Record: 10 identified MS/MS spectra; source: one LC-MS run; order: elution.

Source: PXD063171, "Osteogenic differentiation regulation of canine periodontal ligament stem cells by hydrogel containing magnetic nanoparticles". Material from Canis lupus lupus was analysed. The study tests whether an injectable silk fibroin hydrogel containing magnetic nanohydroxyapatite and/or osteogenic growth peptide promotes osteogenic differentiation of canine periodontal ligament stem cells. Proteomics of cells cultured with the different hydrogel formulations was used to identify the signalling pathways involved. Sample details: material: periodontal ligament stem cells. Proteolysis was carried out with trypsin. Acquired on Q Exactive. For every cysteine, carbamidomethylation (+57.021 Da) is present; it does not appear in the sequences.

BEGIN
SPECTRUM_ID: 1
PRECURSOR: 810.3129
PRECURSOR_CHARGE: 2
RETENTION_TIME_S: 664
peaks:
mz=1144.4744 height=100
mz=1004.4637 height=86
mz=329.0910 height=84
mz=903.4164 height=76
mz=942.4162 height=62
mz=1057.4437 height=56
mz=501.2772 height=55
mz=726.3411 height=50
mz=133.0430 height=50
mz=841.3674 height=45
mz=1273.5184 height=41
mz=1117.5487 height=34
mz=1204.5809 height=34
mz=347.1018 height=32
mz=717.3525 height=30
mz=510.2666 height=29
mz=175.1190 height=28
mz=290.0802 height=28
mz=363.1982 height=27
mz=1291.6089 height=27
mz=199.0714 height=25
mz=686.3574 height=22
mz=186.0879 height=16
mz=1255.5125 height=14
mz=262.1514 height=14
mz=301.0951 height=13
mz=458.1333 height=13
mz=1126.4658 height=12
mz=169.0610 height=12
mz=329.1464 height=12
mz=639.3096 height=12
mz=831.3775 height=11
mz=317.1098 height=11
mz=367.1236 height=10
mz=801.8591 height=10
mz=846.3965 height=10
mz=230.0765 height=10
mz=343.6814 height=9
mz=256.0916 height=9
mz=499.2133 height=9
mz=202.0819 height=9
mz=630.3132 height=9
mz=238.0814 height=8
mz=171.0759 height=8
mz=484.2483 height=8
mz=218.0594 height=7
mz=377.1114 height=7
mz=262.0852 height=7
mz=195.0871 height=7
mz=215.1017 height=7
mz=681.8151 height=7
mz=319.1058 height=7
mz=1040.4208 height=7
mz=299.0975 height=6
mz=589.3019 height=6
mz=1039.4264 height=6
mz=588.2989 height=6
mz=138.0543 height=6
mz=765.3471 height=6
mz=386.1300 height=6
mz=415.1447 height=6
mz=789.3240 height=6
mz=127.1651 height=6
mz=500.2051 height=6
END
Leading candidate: EGCESDTDSEFTSR
Match confidence: 0.99
Labelled peaks:
1144.4744: y10
329.0910: b3-H2O
942.4162: y8
1057.4437: y9
726.3411: y6
133.0430: imm. C(cam)
841.3674: y7
1273.5184: y11
347.1018: b3
510.2666: y4
175.1190: y1
290.0802: int CE
363.1982: y3
1255.5125: y11-H2O
262.1514: y2
458.1333: b4-H2O
1126.4658: y10-H2O
169.0610: b2-H2O
639.3096: y5
218.0594: int GC
377.1114: int CES
262.0852: int CE-CO
319.1058: a3
1040.4208: y9-NH3
1039.4264: y9-H2O

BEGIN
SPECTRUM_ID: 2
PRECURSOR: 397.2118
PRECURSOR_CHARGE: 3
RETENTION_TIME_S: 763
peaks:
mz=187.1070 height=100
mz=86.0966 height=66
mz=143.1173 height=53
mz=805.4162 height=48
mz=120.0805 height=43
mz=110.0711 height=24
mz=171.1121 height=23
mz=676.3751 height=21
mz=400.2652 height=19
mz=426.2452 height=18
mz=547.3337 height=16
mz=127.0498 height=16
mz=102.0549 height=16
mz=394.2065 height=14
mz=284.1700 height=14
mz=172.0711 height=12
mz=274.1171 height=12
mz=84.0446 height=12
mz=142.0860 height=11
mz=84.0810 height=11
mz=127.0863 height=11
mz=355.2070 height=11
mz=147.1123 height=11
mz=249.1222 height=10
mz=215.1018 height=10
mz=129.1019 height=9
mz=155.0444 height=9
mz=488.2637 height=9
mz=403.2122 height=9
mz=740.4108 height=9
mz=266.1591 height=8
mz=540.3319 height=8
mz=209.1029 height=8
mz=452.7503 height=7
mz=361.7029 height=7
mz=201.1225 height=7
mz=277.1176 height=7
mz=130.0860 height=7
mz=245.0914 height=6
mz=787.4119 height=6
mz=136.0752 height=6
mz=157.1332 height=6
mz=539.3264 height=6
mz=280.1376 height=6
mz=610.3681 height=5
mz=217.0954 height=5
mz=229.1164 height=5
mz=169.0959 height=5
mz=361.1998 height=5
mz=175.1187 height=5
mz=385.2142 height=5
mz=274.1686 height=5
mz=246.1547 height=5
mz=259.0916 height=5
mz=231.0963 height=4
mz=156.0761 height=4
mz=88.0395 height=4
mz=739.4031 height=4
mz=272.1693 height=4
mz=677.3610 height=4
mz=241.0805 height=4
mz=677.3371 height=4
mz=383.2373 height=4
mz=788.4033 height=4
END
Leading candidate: DVAVEEFPRK
Match confidence: 0.99
Labelled peaks:
187.1070: a2
143.1173: int VA-CO
805.4162: y6
120.0805: imm. F
171.1121: int VA
676.3751: y5
400.2652: y3
547.3337: y4
102.0549: imm. E
394.2065: y6-H2O(2+)
84.0446: imm. E-H2O
84.0810: imm. K-NH3
147.1123: y1
249.1222: int EF-CO
215.1018: b2
129.1019: y1-H2O
488.2637: y8(2+)
403.2122: y6(2+)
452.7503: y7(2+)
201.1225: int VE-CO
277.1176: int EF
130.0860: y1-NH3
787.4119: y6-H2O
229.1164: int VE
274.1686: y4(2+)
259.0916: int EE
231.0963: int EE-CO
88.0395: a1
241.0805: int EE-H2O
383.2373: y3-NH3
Probable second peptide in the scan: GNFEEALAAHK [z=3] - b2 172.0711, y2 284.1700, y3 355.2070, y4 426.2452, y5 539.3264, y6 610.3681, y7 739.4031

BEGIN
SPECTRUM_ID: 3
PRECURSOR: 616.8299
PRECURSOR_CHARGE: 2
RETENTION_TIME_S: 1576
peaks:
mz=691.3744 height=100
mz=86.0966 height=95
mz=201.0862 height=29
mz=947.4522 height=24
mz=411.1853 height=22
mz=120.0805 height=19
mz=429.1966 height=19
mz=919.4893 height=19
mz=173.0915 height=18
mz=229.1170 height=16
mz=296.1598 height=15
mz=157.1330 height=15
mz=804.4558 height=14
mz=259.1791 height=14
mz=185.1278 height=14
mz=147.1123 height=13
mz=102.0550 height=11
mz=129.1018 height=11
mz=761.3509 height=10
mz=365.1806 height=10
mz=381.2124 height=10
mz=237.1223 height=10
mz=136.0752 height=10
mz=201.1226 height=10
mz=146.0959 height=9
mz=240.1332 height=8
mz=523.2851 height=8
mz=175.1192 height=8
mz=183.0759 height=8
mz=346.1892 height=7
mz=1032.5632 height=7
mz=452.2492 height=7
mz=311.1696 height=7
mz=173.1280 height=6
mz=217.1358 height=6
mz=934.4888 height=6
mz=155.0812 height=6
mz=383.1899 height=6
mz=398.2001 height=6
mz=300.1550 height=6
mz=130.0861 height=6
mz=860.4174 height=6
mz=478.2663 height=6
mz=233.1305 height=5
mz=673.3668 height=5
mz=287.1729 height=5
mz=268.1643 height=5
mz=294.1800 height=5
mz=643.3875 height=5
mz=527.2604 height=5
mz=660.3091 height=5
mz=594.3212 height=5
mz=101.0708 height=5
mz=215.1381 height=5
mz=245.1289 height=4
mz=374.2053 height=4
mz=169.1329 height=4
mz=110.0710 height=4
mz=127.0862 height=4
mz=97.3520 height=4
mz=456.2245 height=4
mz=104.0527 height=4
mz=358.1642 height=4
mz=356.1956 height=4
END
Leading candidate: EALDIPAAASFK
Match confidence: 0.99
Labelled peaks:
691.3744: y7
86.0966: imm. L/I
201.0862: b2
411.1853: b4-H2O
120.0805: imm. F
429.1966: b4
919.4893: y9
173.0915: a2
229.1170: int LD
296.1598: b3-H2O
157.1330: int AL-CO
804.4558: y8
185.1278: int AL
147.1123: y1
102.0550: a1
129.1018: y1-H2O
381.2124: y3
201.1226: int LD-CO
240.1332: int PAA
523.2851: y5
183.0759: b2-H2O
346.1892: y7(2+)
1032.5632: y10
452.2492: y4
311.1696: int PAAA
398.2001: int PAAAS
300.1550: int ALD
130.0861: y1-NH3
673.3668: y7-H2O
294.1800: y2
594.3212: y6

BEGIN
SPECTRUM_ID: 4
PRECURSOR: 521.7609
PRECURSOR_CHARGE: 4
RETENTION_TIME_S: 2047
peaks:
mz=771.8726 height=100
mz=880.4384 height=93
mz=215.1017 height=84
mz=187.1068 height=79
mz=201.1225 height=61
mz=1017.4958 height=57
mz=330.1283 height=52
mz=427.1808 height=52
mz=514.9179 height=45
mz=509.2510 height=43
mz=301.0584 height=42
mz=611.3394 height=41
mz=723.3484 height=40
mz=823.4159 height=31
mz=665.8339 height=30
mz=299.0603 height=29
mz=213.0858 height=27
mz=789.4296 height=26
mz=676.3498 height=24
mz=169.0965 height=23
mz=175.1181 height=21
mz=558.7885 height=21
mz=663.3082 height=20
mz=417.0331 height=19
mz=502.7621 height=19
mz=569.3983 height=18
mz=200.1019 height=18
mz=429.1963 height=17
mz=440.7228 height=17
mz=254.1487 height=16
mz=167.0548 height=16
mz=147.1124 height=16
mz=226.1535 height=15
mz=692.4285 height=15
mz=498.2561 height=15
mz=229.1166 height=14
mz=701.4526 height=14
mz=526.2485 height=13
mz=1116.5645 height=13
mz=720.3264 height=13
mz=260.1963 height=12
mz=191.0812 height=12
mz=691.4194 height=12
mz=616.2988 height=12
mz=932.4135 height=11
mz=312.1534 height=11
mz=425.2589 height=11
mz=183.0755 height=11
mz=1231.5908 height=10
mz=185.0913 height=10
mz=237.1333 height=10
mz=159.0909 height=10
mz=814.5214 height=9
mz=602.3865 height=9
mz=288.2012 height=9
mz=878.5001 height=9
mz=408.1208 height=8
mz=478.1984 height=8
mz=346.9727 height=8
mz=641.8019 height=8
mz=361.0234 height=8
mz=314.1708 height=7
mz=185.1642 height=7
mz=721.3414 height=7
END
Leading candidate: VDVDIPDVDVHGPDWHLR
Match confidence: 0.99
Labelled peaks:
771.8726: y13(2+)
880.4384: y7
215.1017: b2
187.1068: a2
201.1225: int DI-CO
1017.4958: y8
330.1283: int DVD
427.1808: int PDVD
514.9179: y13(3+)
509.2510: y8(2+)
611.3394: y4
723.3484: y12(2+)
823.4159: y6
665.8339: y11(2+)
213.0858: int PD
175.1181: y1
558.7885: y9(2+)
663.3082: int PDVDVH
429.1963: b4
440.7228: y7(2+)
229.1166: int DI
526.2485: int PDVDV
1116.5645: y9
616.2988: y10(2+)
312.1534: int PDV
425.2589: y3
1231.5908: y10
185.0913: int PD-CO
237.1333: int VH
159.0909: imm. W
288.2012: y2
314.1708: b3

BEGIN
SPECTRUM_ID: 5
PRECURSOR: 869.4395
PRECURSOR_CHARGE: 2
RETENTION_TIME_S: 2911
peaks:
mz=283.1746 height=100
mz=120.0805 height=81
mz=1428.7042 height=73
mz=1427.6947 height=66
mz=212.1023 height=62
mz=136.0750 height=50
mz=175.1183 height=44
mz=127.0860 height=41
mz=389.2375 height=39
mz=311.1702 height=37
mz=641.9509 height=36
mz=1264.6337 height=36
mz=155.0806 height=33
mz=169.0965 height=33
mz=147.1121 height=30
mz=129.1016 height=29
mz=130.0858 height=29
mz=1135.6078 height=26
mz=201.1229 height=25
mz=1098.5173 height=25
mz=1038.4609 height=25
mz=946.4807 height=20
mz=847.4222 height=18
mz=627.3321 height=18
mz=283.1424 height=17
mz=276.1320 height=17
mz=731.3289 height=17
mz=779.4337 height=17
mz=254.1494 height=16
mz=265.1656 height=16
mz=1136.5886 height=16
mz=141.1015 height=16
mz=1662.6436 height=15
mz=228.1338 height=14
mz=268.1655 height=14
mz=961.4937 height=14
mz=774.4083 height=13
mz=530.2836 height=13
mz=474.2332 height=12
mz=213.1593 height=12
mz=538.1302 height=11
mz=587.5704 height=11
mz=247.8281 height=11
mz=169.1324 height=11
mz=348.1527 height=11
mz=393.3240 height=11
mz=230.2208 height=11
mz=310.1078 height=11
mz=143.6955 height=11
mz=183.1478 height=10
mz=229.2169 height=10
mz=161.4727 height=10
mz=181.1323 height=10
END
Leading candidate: GPGVYEDLQNYILEK
Match confidence: 0.99
Labelled peaks:
283.1746: a4
1428.7042: y11 13C
1427.6947: y11
212.1023: b3
136.0750: imm. Y
127.0860: a2
389.2375: y3
311.1702: b4
1264.6337: y10
155.0806: b2
147.1121: y1
129.1016: y1-H2O
130.0858: y1-NH3
779.4337: y6
254.1494: int PGV
474.2332: b5

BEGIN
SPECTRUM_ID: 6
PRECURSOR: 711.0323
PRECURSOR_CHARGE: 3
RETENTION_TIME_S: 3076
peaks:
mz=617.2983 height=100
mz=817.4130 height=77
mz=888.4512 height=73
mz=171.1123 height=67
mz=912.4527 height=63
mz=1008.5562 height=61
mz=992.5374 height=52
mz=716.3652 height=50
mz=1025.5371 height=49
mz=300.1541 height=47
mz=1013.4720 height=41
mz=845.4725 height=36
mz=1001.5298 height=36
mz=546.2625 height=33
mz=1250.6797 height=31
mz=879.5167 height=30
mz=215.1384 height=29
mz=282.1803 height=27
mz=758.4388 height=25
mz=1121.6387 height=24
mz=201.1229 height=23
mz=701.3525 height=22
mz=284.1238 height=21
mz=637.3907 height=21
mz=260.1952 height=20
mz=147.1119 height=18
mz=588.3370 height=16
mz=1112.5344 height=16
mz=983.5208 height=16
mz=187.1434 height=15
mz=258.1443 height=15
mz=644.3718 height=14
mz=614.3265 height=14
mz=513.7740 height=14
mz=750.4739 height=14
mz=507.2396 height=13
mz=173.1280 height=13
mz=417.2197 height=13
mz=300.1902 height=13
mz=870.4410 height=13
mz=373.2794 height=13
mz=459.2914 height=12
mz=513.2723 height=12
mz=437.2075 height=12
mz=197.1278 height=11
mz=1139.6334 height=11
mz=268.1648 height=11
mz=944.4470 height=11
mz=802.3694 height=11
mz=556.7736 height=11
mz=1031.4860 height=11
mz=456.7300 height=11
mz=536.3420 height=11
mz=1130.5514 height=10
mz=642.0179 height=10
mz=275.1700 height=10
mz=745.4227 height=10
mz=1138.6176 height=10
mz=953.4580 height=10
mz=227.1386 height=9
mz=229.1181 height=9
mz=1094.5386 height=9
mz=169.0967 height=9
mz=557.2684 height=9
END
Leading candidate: ISVMGGEQAASVLATVAENQR
Match confidence: 0.99
Labelled peaks:
617.2983: y5
817.4130: y7
888.4512: y8
171.1123: int VA
716.3652: y6
300.1541: int VAE
1013.4720: b11-H2O
1001.5298: y9
546.2625: y4
282.1803: b3-H2O
201.1229: b2
1112.5344: b12-H2O
983.5208: y9-H2O
258.1443: int ASV
173.1280: a2
417.2197: y3
300.1902: b3
870.4410: y8-H2O
944.4470: b10
802.3694: b8
1031.4860: b11
1130.5514: b12
Probable second peptide in the scan: TIVHYSPNLIFSGIEAIQK [z=3] - y1 147.1119, b2 215.1384, y2 275.1700, y4 459.2914, y5 588.3370, b5 614.3265, y7 758.4388, y8 845.4725, b8 912.4527, y9 992.5374, b9 1025.5371, b10 1138.6176

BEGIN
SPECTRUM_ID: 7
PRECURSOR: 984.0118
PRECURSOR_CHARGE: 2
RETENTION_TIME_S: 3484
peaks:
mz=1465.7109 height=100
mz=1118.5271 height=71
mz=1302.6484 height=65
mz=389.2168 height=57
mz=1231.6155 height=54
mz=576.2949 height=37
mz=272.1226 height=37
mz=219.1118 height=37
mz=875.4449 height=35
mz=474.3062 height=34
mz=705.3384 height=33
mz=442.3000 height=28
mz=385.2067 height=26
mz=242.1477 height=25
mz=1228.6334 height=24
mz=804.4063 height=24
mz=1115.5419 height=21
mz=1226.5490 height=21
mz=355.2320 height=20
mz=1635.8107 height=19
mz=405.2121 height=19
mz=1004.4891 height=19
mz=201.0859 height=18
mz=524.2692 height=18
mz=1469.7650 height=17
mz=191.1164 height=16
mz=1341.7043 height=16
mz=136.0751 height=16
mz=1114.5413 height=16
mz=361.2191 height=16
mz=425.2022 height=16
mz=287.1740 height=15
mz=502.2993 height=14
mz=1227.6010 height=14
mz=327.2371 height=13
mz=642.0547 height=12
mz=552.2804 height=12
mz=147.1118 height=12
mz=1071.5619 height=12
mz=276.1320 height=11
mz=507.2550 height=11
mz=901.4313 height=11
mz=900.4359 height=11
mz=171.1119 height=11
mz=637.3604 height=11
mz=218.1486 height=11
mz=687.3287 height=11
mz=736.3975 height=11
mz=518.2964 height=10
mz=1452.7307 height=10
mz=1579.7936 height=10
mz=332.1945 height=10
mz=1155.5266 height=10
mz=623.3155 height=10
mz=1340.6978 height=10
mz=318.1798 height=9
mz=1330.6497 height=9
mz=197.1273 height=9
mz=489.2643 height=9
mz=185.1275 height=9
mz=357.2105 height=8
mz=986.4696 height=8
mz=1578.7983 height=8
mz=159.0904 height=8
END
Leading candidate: FALGIYAINEAVESGDVAK
Match confidence: 0.99
Labelled peaks:
1465.7109: y14
1118.5271: y11
1302.6484: y13
389.2168: b4
1231.6155: y12
576.2949: y6
272.1226: int GDV
219.1118: b2
875.4449: y9
474.3062: a5
705.3384: y7
242.1477: int ALG
804.4063: y8
355.2320: int ALGI
1635.8107: y16
405.2121: int GIYA
1004.4891: y10
201.0859: int EA
191.1164: a2
136.0751: imm. Y
361.2191: a4
502.2993: b5
147.1118: y1
171.1119: int LG
218.1486: y2
687.3287: y7-H2O
736.3975: b7
1579.7936: y15 13C
332.1945: b3
489.2643: y5
185.1275: int AL
986.4696: y10-H2O
1578.7983: y15

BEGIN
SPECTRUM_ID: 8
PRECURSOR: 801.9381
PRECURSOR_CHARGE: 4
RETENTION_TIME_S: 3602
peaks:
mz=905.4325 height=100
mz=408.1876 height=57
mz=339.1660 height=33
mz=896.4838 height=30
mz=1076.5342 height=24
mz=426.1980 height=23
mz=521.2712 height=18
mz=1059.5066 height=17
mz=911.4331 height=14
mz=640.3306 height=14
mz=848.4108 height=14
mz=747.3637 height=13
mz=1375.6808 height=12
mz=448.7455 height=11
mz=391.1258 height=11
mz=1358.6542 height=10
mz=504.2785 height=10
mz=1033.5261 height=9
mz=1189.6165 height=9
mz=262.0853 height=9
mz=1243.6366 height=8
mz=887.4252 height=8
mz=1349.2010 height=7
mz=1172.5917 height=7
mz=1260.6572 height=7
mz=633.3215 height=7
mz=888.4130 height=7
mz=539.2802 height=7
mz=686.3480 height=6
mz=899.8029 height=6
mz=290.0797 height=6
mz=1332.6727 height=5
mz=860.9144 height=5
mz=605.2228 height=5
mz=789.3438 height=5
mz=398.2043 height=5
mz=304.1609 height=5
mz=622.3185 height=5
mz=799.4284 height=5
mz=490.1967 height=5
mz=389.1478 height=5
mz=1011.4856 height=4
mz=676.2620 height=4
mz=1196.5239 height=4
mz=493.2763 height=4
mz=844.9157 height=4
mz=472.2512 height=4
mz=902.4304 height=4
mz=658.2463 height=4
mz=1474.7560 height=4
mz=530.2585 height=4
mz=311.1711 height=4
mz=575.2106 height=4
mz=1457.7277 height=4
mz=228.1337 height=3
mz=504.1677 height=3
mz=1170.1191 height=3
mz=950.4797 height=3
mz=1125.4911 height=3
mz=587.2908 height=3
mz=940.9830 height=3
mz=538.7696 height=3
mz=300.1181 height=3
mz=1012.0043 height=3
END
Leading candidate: IALPLPNFSSLNLRETNLDSLPLVDTHSK
Match confidence: 0.90
Labelled peaks:
896.4838: y8
448.7455: y8(2+)
1243.6366: y22(2+)
1349.2010: y24(2+)
686.3480: y6
899.8029: y24(3+)
799.4284: y7
472.2512: y4
1170.1191: y21(2+)

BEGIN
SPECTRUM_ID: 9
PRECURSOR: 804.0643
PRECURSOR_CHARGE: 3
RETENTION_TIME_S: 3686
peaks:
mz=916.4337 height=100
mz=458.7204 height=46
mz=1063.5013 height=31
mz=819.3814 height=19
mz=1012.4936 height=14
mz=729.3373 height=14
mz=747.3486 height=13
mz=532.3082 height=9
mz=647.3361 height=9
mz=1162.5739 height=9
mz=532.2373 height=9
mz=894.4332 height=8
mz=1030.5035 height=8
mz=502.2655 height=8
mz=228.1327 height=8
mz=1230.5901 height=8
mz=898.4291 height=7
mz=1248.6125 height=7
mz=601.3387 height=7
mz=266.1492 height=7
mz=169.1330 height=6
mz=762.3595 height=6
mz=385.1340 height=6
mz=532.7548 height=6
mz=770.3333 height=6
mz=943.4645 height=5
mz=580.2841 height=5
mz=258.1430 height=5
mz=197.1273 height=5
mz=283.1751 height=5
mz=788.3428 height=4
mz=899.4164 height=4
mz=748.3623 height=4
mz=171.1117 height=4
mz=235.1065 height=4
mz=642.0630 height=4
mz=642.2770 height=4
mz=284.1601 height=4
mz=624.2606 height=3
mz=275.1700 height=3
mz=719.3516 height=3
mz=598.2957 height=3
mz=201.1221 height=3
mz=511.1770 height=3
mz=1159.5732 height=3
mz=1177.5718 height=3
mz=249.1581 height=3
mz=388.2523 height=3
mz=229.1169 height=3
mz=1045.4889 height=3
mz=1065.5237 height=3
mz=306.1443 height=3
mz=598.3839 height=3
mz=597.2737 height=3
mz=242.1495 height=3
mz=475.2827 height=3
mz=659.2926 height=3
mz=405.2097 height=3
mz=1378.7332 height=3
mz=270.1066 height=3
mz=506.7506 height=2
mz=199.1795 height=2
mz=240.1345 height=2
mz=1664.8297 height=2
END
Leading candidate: GIGMGMTVPVSFAVFPGDDGSLQK
Match confidence: 0.99
Labelled peaks:
916.4337: y9
458.7204: y9(2+)
1063.5013: y10
819.3814: y8
1012.4936: b11-H2O
729.3373: b8-H2O
747.3486: b8
532.3082: y5
647.3361: y6
1162.5739: y11
1030.5035: b11
502.2655: int PVSFA
228.1327: b3
1230.5901: b13-H2O
898.4291: y9-H2O
1248.6125: b13
266.1492: int PVS-H2O
169.1330: int VP-CO
762.3595: y7
385.1340: int PGDD
943.4645: b10
258.1430: y2-NH3
197.1273: int VP
899.4164: y9-NH3
171.1117: b2
235.1065: int SF
284.1601: int PVS
275.1700: y2
719.3516: a8
201.1221: int TV
1159.5732: b12-H2O
1177.5718: b12
388.2523: y3
1045.4889: y10-H2O
306.1443: int SFA
242.1495: int LQ
475.2827: y4
405.2097: int VSFA
270.1066: int PGD

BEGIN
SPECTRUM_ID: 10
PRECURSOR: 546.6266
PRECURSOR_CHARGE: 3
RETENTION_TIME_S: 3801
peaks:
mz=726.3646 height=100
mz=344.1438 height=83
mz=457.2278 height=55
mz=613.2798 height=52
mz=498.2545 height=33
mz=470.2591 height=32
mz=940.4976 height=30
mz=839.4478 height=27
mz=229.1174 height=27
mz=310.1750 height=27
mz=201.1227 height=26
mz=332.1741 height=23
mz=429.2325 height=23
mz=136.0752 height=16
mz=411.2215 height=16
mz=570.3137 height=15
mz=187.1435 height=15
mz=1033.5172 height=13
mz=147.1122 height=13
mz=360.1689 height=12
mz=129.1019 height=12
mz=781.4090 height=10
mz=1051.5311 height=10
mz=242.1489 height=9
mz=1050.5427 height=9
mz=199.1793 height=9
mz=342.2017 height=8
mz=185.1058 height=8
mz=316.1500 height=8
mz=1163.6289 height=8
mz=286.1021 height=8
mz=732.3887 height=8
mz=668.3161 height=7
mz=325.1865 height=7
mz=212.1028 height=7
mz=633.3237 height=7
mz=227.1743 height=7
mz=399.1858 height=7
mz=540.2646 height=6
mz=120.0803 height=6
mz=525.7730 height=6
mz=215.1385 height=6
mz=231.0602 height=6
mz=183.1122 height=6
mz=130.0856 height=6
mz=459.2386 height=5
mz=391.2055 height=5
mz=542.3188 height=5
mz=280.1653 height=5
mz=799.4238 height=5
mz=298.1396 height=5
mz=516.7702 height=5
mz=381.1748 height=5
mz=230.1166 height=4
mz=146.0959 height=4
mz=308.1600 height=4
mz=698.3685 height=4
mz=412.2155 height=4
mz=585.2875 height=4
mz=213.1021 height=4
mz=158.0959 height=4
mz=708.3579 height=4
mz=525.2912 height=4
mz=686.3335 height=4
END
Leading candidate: IDDILQTLLDSTYK
Match confidence: 0.99
Labelled peaks:
726.3646: y6
344.1438: b3
457.2278: b4
613.2798: y5
498.2545: y4
470.2591: int DILQ
940.4976: y8
839.4478: y7
229.1174: b2
310.1750: y2
201.1227: a2
429.2325: a4
136.0752: imm. Y
411.2215: y3
570.3137: b5
187.1435: int TL-CO
147.1122: y1
129.1019: y1-H2O
781.4090: b7-H2O
1051.5311: y9-NH3
242.1489: int LQ
1050.5427: y9-H2O
199.1793: int IL-CO
342.2017: int DIL
316.1500: a3
1163.6289: y10-H2O
227.1743: int IL
525.7730: y9-H2O(2+)
215.1385: int TL
231.0602: int DD
130.0856: y1-NH3
542.3188: a5
799.4238: b7
298.1396: y5-H2O(2+)
698.3685: b6
708.3579: y6-H2O